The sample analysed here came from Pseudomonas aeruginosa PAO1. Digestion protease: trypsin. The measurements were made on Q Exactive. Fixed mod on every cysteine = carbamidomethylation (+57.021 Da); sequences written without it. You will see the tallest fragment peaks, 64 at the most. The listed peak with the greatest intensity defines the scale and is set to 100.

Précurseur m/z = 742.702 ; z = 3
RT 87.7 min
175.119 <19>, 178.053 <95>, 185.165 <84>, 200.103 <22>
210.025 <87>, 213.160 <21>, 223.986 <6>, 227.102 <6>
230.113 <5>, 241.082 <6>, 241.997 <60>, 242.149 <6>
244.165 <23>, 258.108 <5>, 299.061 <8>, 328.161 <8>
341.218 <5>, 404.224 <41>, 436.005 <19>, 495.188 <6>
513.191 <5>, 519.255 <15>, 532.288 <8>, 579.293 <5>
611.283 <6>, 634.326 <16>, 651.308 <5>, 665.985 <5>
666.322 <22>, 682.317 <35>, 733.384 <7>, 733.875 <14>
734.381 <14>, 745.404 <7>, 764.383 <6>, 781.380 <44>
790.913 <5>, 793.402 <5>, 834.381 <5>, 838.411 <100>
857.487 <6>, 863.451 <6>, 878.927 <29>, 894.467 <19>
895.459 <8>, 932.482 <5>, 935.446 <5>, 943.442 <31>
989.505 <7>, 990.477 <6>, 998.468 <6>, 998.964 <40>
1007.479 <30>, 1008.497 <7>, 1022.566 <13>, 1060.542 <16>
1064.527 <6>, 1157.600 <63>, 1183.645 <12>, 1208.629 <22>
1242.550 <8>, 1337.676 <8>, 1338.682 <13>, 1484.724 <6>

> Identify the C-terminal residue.
R = arginine.

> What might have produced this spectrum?
VIQEGNTFEGEKIVYDTQR
Estimated confidence: 90%
Other candidates: nothing close

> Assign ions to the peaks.
* 175.12 = y1
* 185.17 = a2
* 213.16 = b2
* 230.11 = int(TQ)
* 242.15 = int(IQ)
* 258.11 = int(QE)
* 341.22 = b3
* 404.22 = y3
* 519.26 = y4
* 682.32 = y5
* 733.88 = y12-18(2+)
* 734.38 = y12-18(2+) isotope
* 764.38 = b14-17(2+)
* 781.38 = y6
* 793.40 = y13(2+)
* 878.93 = y15(2+)
* 894.47 = y7
* 943.44 = y16(2+)
* 998.47 = y17-18(2+)
* 998.96 = y17-17(2+)
* 1007.48 = y17(2+)
* 1022.57 = y8
* 1208.63 = y10
* 1337.68 = y11
* 1484.72 = y12

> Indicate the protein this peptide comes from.
Lipopolysaccharide export system protein LptH (lptH, Q9HVV7), residues 126 to 144.

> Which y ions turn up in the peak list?
y1, y3, y4, y5, y6, y7, y8, y10, y11, y12, y13, y15, y16 and y17.